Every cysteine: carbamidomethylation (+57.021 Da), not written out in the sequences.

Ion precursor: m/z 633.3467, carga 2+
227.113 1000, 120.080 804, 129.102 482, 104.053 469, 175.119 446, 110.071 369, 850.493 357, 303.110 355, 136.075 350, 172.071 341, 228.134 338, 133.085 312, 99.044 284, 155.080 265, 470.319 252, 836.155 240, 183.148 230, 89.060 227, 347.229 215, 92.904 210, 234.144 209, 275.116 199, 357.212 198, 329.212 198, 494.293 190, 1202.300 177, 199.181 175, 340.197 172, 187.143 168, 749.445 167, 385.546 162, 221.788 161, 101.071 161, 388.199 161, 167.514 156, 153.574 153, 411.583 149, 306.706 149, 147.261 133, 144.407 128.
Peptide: GGGMITAALFLSK
Confidence in the match: 99%
Modifications: none
Chemical formula: C57H96N14O16S
Matched intensity: 38%
From protein: Probable cytosol aminopeptidase (pepA, A0A0K2G6Y2)
Measured neutral mass: 1264.679 Da
Order not fixed by the main ion series: A7-L9, S12-K13
Annotated peaks: imm(M) 104.053, imm(F) 120.080, y1-18 129.102, b3 172.071, y2 234.144, a4 275.116, b4 303.110, y3-18 329.212, y3 347.229, internal ITAA 357.212, y4 494.293, y7 749.445, y8 850.493

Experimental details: Material from Nitrospira moscoviensis was analysed. Recorded for this sample: run type: fraction series; strain: M-1; genome: NZ_CP011801.1; material: cells; medium: NOB mineral salts medium with nitrite; setting: membrane bioreactor, steady state; extract: soluble protein fraction, high pH reversed-phase fractionated; fraction: high pH fraction 7. The proteins had been digested by trypsin. The experiment used Q Exactive as its mass spectrometer.